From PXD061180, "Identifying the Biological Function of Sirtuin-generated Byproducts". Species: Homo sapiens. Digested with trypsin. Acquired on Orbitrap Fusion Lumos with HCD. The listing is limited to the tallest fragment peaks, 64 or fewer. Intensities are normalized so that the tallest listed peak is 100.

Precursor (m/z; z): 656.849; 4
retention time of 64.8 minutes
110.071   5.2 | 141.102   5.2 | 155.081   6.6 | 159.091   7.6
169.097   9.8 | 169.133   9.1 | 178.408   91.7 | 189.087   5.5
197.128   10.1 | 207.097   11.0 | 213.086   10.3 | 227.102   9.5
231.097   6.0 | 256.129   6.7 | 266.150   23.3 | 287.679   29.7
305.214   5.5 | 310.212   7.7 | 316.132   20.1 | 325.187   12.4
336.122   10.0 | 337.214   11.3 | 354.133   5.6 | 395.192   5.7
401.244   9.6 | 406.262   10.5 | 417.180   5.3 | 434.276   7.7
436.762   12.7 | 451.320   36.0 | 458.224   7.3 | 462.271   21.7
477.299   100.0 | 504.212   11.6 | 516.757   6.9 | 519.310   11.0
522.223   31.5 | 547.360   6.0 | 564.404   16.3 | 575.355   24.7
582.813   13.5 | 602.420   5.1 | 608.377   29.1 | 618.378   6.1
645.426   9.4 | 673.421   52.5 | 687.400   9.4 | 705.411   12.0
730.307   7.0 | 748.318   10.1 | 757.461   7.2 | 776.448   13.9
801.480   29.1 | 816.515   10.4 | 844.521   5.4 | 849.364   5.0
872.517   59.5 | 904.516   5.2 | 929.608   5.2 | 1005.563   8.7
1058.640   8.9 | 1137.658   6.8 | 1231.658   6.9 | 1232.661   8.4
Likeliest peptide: (+304.21)-TAPVQAPPAPVIVTETPEPAM(+15.99)TS [almost certain, 99%]
Modifications: a TMTpro tag on the N-terminus and oxidation on M21
Formula: C110[13C]7H191N25[15N]2O38S
Calculated mass: 2623.3740 Da
Intensity explained: 51%
Backbone bonds with an ion: 11 of 22
From protein: Protein CDV3 homolog (CDV3, Q9UKY7)
Ion assignments:
477.299	b2+
872.517	b6+
673.421	b4+
522.223	y5+
801.480	b5+
575.355	int. PPAPVI
266.150	int. APP
462.271	int. PPAPV
316.132	int. PAM(+15.99)
325.187	int. PVQ
504.212	y5-H2O+
207.097	y2+
406.262	b1+
748.318	y7+
336.122	y3-H2O+
645.426	a4+
310.212	int. PVI
458.224	y5-CH4SO+
730.307	y7-H2O+
1137.658	b9+
395.192	int. PEPA
354.133	y3+
189.087	y2-H2O+
305.214	tag ion
844.521	a6+
417.180	int. PAM(+15.99)T
849.364	y8+